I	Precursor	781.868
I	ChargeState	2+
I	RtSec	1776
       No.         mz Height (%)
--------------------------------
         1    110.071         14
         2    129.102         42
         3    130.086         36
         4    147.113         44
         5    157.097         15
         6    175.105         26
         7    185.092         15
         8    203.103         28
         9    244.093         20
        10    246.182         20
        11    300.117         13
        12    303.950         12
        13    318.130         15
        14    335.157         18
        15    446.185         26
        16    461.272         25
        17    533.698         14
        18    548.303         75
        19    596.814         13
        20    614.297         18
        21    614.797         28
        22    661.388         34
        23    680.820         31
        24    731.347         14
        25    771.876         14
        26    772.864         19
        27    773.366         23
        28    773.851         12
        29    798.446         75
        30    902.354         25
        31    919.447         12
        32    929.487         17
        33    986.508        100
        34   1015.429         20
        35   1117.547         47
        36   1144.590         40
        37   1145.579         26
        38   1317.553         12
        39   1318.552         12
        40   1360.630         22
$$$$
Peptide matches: {"TTDQMGMHISSQVK": 0.99}
Modified residues: none | Elemental formula: C63H107N19O23S2 | Calculated mass: 1561.7229 Da | Explained intensity: 84% | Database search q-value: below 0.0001 | Organism: Mus musculus | Stretches of unproven order: S11-Q12
Annotated peaks: 110.071: immonium H, 129.102: y1-18, 130.086: y1-17, 147.113: y1, 175.105: a2, 185.092: b2-18, 203.103: b2, 244.093: int(DQ), 246.182: y2, 300.117: b3-18, 318.130: b3, 446.185: b4, 461.272: y4, 548.303: y5, 614.297: y11-18^2, 614.797: y11-17^2, 661.388: y6, 680.820: y12^2, 731.347: y13^2, 772.864: p-18^2, 773.366: p-18^2 iso1, 798.446: y7, 902.354: b8, 929.487: y8, 986.508: y9, 1015.429: b9, 1117.547: y10, 1317.553: b12, 1318.552: b12 iso1, 1360.630: y12

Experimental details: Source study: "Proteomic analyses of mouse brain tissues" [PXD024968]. The sample was taken from Mus musculus. The peptides result from digestion with trypsin. The instrument was Q Exactive HF, and the fragmentation method was HCD.